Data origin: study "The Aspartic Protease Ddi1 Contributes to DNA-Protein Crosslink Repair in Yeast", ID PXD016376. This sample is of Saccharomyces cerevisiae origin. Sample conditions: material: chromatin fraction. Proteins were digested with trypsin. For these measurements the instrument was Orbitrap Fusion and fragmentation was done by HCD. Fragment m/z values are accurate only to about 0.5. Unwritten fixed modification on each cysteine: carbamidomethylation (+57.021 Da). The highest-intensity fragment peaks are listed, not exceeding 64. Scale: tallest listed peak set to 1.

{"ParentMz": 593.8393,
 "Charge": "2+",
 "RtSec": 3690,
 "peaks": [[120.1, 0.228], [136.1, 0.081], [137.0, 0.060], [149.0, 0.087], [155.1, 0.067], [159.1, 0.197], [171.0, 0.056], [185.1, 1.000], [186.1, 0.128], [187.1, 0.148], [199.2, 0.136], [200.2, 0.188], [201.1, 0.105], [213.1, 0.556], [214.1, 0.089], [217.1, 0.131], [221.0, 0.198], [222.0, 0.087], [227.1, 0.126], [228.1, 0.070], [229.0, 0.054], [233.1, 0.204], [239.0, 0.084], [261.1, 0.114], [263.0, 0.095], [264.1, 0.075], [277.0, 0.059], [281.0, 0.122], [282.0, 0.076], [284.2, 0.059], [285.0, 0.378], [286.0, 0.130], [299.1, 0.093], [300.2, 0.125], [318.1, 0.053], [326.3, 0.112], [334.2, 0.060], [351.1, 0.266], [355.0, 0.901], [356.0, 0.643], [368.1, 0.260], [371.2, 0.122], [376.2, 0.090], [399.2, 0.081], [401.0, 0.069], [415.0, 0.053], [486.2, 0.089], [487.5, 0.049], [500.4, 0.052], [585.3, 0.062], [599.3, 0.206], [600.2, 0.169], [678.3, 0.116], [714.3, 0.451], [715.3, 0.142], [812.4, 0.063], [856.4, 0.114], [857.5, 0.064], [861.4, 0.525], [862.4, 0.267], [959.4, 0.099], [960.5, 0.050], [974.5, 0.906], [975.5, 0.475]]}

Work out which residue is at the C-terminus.
R, that is, arginine.

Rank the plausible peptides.
1. VILFDLDSVR(+10), probability 99%

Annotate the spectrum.
mz,ion
120.1,imm(F)
185.1,y1+ or a2+
213.1,b2+
284.2,y2+
300.2,y5++
326.3,b3+
371.2,y3+
486.2,y4+
599.3,y5+
714.3,y6+
715.3,y6+ isotope
861.4,y7+
862.4,y7+ isotope
974.5,y8+
975.5,y8+ isotope